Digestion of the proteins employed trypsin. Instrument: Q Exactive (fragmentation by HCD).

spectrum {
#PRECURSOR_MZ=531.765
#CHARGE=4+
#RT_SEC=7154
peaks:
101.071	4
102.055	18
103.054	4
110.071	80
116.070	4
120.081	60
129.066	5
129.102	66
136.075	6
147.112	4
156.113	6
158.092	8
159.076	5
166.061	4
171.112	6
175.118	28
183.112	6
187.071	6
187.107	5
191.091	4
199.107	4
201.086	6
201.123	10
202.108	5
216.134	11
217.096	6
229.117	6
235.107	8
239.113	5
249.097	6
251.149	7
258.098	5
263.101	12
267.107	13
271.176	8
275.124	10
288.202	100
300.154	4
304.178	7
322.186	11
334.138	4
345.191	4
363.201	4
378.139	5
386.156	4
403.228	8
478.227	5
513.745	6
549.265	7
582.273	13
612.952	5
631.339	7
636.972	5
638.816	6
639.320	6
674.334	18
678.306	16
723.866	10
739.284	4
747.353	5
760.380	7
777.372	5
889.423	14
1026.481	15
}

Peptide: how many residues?
18 residues.

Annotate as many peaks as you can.
175.118  y1
288.202  y2
403.228  y3
631.339  y5
760.380  y6
889.423  y7
1026.481  y8
513.745  y8++
582.273  y9++
638.816  y10++
674.334  y11++
723.866  y12++
636.972  y16+++
216.134  b2
363.201  b3
478.227  b4
549.265  b5
678.306  b6
777.372  b7
747.353  b13++
612.952  b16+++
158.092  y1-NH3
271.176  y2-NH3
199.107  b2-NH3
345.191  b3-H2O
159.076  internal DA-CO
171.112  internal VA
187.071  internal DA
201.086  internal AE
201.123  internal EV-CO
229.117  internal EV
235.107  internal FD-CO
239.113  internal HE-CO
249.097  internal HE-H2O
251.149  internal LH
263.101  internal FD
267.107  internal HE
275.124  internal HH
300.154  internal AEV
322.186  internal ALH
334.138  internal FDA
102.055  immonium E
110.071  immonium H
120.081  immonium F
639.320  y10++ M+1

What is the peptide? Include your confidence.
SKFDAEVALHHEEVEDLR
Conf.: confident, 99%

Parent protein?
Paramyosin (Q01202), residues 305 to 322 (shared; other genes: 2).

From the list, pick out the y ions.
y1, y2, y3, y5, y6, y7, y8, y9, y10, y11, y12 and y16.

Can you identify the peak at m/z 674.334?
m/z 674.334 is due to y11++, that is, the last 11 residues (ALHHEEVEDLR), charge 2+.